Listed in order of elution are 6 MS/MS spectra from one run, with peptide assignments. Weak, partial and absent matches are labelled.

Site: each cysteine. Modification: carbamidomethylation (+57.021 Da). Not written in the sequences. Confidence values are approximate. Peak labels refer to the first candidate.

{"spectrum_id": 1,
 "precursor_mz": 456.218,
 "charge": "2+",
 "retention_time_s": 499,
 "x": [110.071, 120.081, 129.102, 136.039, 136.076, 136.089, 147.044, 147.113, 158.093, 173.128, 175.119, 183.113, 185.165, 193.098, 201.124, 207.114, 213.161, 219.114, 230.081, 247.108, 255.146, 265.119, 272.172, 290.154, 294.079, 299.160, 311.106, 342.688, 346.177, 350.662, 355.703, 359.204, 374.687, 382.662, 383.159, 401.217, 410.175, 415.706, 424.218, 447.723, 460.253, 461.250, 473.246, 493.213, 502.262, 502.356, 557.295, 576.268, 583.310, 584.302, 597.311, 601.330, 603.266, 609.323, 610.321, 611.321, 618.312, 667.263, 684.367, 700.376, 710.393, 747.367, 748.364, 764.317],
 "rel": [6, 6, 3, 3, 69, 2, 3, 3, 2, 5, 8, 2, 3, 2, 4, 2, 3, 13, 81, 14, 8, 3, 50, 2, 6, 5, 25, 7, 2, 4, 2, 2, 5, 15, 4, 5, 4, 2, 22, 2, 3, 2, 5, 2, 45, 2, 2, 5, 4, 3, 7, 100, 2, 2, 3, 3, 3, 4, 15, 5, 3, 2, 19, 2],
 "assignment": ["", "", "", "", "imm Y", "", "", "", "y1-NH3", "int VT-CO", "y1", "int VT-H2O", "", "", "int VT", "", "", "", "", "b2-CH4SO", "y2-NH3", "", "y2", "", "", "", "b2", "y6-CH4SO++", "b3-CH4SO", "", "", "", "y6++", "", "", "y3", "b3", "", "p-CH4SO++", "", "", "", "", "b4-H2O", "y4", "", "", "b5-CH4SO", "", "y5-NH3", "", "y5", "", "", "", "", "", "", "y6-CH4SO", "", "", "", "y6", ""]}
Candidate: YM[+15.9949]VTEPR
Reliability: very high, 99%
Formula: C39H62N10O13S; Monoisotopic mass: 910.4219 Da

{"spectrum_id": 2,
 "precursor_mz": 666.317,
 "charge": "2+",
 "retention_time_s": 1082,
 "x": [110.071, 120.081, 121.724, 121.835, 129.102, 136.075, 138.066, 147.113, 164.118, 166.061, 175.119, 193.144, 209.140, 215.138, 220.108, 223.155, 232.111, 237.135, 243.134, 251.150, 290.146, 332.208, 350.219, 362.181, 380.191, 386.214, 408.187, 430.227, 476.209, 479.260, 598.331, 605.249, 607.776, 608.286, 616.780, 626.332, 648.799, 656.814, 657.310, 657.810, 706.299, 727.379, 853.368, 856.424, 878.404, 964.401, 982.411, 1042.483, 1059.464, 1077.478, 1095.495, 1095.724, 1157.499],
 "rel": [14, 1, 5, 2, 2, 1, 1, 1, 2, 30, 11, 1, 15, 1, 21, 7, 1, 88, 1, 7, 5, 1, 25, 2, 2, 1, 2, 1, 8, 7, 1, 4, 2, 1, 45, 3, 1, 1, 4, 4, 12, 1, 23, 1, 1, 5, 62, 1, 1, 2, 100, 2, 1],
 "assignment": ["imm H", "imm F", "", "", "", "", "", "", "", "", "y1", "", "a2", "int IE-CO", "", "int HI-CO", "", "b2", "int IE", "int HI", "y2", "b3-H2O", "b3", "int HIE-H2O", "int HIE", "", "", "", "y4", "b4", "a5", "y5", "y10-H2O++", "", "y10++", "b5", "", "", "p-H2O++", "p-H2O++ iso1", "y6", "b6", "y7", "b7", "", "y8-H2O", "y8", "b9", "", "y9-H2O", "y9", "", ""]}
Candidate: VHIEFTEGEDR
Reliability: very high, 99%
Formula: C57H86N16O21; Monoisotopic mass: 1330.6153 Da

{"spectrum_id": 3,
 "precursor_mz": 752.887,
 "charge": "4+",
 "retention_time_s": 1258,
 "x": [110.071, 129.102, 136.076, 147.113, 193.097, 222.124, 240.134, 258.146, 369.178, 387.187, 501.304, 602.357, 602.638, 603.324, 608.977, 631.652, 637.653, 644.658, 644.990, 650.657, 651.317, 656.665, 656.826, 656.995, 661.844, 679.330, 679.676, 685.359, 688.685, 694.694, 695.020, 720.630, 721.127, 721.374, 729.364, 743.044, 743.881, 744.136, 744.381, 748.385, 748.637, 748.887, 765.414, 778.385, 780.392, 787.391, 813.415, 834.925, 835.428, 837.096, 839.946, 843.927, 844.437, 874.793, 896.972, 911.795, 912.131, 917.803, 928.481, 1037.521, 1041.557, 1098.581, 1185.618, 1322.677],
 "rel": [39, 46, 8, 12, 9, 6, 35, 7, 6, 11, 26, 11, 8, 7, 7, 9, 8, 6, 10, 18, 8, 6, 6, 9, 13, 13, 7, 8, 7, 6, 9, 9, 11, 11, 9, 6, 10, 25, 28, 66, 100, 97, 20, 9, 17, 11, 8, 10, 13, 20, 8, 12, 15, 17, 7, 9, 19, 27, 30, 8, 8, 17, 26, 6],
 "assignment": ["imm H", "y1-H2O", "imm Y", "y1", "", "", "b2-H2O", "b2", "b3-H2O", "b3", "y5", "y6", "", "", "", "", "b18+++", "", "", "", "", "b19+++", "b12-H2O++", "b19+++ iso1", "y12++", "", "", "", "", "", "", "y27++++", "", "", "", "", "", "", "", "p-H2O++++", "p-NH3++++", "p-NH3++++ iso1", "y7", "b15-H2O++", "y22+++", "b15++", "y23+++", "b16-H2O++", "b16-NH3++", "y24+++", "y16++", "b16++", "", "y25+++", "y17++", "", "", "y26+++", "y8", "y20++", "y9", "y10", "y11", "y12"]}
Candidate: EKELAVHQSGHNSGVIHSGIYYTPGSLK
Reliability: very high, 99%
Formula: C133H206N38O42; Monoisotopic mass: 3007.5152 Da

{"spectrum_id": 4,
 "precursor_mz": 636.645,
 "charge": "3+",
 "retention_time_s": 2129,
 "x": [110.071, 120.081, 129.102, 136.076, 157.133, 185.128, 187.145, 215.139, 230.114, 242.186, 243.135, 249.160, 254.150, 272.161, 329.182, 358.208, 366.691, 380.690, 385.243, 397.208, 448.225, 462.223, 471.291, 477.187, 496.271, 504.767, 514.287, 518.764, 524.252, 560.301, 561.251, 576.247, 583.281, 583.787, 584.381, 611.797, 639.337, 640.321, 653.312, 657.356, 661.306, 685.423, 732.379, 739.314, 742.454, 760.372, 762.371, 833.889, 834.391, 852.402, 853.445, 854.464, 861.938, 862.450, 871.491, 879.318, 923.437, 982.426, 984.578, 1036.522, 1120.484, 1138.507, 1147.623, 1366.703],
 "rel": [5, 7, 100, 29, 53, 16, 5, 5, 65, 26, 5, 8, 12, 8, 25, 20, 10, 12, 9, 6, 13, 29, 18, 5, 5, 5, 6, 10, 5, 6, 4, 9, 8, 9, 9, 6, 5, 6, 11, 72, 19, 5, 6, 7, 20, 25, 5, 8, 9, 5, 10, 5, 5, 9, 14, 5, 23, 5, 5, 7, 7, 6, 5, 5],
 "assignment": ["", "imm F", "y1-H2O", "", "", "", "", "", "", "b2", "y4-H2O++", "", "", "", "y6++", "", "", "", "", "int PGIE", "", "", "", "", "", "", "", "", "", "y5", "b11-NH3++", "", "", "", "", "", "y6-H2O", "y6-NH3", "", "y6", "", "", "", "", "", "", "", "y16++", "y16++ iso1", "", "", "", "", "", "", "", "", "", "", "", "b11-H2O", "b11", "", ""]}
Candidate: KIPGFCM[+15.9949]GGSSIPGIENK
Reliability: low, 60%

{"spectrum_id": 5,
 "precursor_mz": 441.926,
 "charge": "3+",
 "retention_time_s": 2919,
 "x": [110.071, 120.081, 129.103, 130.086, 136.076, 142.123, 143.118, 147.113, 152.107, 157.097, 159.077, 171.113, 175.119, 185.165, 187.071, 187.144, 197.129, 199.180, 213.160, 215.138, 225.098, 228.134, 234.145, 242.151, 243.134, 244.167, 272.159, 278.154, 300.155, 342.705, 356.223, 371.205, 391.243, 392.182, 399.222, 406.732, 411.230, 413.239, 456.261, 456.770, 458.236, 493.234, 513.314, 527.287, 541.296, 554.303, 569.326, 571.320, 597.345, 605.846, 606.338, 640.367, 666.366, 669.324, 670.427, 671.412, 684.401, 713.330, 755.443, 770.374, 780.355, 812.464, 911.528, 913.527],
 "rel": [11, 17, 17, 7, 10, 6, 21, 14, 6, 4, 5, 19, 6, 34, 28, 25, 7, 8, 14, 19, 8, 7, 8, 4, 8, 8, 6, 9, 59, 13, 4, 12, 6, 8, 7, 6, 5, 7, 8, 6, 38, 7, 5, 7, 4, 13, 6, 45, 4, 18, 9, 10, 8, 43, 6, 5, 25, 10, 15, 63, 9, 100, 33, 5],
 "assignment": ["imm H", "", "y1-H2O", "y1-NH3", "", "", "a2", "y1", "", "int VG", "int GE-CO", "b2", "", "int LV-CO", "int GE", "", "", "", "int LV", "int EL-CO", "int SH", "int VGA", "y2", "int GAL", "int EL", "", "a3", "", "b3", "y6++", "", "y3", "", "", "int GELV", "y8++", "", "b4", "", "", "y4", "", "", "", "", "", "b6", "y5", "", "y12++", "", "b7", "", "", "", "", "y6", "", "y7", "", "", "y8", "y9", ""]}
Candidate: IGELVGALLSHSK
Reliability: very high, 99%
Formula: C59H102N16O18; Monoisotopic mass: 1322.7558 Da

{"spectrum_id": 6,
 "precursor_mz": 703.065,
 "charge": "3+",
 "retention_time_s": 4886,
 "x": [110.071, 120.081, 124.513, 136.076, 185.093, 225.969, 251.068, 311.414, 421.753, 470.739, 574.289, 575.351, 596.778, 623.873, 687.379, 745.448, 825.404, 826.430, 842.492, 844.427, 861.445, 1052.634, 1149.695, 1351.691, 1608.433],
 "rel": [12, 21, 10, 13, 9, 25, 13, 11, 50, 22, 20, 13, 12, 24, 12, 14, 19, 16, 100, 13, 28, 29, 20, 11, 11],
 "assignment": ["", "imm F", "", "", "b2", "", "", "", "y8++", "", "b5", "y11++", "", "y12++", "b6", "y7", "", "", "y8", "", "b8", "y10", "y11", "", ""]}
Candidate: SPFLEISSPPPIPSGLDLLK
Reliability: high, 90%
Formula: C99H159N21O29; Monoisotopic mass: 2106.1613 Da

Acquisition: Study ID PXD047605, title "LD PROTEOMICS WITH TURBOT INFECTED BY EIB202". The sample derives from Scophthalmus maximus. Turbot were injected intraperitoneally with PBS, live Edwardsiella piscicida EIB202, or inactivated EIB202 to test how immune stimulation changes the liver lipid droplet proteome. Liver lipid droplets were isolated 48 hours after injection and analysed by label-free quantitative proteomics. Recorded for this sample: material: liver lipid droplets; time: 48 hours post-injection; treatment: PBS injection (control). The proteins were cleaved with trypsin. MS2 spectra: HCD, acquired on Q Exactive HF.